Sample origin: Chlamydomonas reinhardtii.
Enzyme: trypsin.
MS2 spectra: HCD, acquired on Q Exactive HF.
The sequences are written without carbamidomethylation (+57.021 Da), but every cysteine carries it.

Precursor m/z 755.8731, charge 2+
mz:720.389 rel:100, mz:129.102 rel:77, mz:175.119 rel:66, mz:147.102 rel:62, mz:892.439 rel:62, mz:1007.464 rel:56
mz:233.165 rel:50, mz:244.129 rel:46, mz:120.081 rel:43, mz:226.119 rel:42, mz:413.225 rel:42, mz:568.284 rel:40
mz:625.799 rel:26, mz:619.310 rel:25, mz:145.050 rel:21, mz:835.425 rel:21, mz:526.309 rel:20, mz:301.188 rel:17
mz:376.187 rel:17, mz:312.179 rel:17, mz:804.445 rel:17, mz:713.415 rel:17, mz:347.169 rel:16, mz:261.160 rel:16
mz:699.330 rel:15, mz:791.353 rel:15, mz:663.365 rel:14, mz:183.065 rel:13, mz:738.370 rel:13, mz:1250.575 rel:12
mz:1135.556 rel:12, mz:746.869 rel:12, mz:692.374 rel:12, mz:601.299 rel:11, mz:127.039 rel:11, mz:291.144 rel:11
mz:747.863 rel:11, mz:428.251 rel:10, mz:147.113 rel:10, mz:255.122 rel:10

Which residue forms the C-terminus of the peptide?
Arginine (R).

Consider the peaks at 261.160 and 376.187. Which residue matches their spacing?
For a gap of 115.027, the match is aspartate (D), with residue mass 115.027.

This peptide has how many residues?
Peptide length = 13 residues.

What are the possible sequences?
LFDKDGN(+0.98)GHITHR [99%]

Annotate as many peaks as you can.
immonium F 120.08
y1 175.12
a2 233.17
int. DK 244.13
b2 261.16
y2 312.18
b3 376.19
y3 413.23
y4 526.31
y10++ 568.28
b5-H2O 601.30
b5 619.31
y11++ 625.80
y5 663.37
y12++ 699.33
y6 720.39
p-H2O++ 746.87
b7 791.35
y7 835.43
y8 892.44
y9 1007.46
y10 1135.56
y11 1250.58

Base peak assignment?
What appears at m/z 720.389 is y6, namely the last 6 residues (GHITHR), charge 1+.

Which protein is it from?
EF-hand domain-containing protein (CHLRE_03g178350v5, A0A2K3DXK0), residues 26 to 38.